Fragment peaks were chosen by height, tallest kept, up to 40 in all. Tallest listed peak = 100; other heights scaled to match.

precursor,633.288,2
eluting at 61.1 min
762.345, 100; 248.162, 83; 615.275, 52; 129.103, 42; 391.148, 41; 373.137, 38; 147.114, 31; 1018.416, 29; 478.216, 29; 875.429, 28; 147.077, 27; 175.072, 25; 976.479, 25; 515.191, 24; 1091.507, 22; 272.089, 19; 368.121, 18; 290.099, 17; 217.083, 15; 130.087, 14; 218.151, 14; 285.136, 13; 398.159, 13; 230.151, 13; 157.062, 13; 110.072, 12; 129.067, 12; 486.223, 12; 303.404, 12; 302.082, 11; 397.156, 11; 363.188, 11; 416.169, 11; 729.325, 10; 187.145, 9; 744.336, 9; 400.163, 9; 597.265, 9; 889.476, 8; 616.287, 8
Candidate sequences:
  SSDTIFHDDTK (0.99)
Calculated monoisotopic mass: 1264.5572 Da | Matched intensity: 87% | Bonds covered: 9 of 10 | Source protein: Small ribosomal subunit protein uS7m (mRpS7, Q9VKX4) | Residues: 59-69 | Species: Drosophila melanogaster | Neutral mass: 1264.561 Da
Fragment annotation:
762.345, 100 = y6; 248.162, 83 = y2; 615.275, 52 = y5; 129.103, 42 = y1-18; 391.148, 41 = b4; 373.137, 38 = b4-18; 147.114, 31 = y1; 1018.416, 29 = b9; 478.216, 29 = y4; 875.429, 28 = y7; 147.077, 27 = a2; 175.072, 25 = b2; 976.479, 25 = y8; 515.191, 24 = FHDD internal; 1091.507, 22 = y9; 272.089, 19 = b3-18; 368.121, 18 = HDD internal; 290.099, 17 = b3; 217.083, 15 = DT internal; 130.087, 14 = y1-17; 218.151, 14 = ?; 285.136, 13 = FH internal; 398.159, 13 = ?; 230.151, 13 = y2-18; 157.062, 13 = b2-18; 110.072, 12 = H immonium; 129.067, 12 = ?; 486.223, 12 = b5-18; 303.404, 12 = ?; 302.082, 11 = ?; 397.156, 11 = ?; 363.188, 11 = y3; 416.169, 11 = ?; 729.325, 10 = ?; 187.145, 9 = ?; 744.336, 9 = y6-18; 400.163, 9 = FHD internal; 597.265, 9 = y5-18; 889.476, 8 = ?; 616.287, 8 = ?

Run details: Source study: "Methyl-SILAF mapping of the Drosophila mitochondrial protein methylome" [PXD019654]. Species of origin: Drosophila melanogaster. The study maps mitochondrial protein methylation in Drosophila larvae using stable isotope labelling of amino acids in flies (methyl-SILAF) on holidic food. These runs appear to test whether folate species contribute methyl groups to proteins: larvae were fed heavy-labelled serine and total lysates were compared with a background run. Peptides were produced with trypsin as the protease. Fragmented by HCD.